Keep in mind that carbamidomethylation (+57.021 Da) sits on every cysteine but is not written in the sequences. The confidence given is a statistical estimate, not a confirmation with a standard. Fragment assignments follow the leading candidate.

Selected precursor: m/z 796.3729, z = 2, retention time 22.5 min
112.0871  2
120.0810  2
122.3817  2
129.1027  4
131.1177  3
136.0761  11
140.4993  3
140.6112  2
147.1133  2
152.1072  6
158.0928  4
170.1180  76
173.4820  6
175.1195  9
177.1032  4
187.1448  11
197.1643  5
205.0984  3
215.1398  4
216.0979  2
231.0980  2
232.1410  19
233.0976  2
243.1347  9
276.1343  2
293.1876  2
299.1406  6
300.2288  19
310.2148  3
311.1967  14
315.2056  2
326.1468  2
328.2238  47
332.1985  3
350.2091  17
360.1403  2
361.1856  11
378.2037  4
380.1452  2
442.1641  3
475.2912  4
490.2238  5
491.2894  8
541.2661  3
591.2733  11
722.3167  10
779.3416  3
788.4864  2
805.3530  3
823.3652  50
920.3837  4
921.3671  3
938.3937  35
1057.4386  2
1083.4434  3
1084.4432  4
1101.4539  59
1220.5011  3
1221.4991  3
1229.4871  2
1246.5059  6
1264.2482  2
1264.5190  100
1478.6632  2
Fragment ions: [(175.12, "y1"), (232.14, "y2"), (361.19, "y3"), (490.22, "y4"), (591.27, "y5"), (722.32, "y6"), (823.37, "y7"), (938.39, "y8"), (1101.45, "y9"), (1264.52, "y10"), (1478.66, "y11"), (328.22, "b2"), (491.29, "b3"), (158.09, "y1-NH3"), (805.35, "y7-H2O"), (920.38, "y8-H2O"), (921.37, "y8-NH3"), (1083.44, "y9-H2O"), (1246.51, "y10-H2O"), (310.21, "b2-H2O"), (311.20, "b2-NH3"), (300.23, "a2"), (231.10, "int(TE)"), (233.10, "int(TM)"), (350.21, "int(K[hydroxyisobutyryl]Y-CO)"), (360.14, "int(TEE)"), (378.20, "int(K[hydroxyisobutyryl]Y)"), (380.15, "int(YDT)"), (442.16, "int(YYD)"), (541.27, "int(K[hydroxyisobutyryl]YY)"), (112.09, "imm(R-NH3)"), (136.08, "imm(Y)"), (1084.44, "y9-H2O+i")]
Peptide candidates:
1. LK[hydroxyisobutyryl]YYDTMTEEGR (fairly high, 90%)
Modified residues: hydroxyisobutyrylation on K2 | Bond coverage: 11 of 11 | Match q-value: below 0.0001 | Protein match: Sodium/potassium/calcium exchanger 2 (Slc24a2, Q8BUN9) | Protein's organism: Mus musculus | Precursor neutral mass: 1590.731 Da | Order taken from the database: none

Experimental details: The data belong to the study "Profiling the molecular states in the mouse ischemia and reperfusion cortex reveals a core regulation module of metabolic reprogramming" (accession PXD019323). The sample comes from Mus musculus. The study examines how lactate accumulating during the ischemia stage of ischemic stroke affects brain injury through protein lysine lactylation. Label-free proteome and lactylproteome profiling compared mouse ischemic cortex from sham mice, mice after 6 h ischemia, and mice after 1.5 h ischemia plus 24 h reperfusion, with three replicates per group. The peptides come from proteins digested with trypsin. Instrument: Q Exactive Plus, HCD.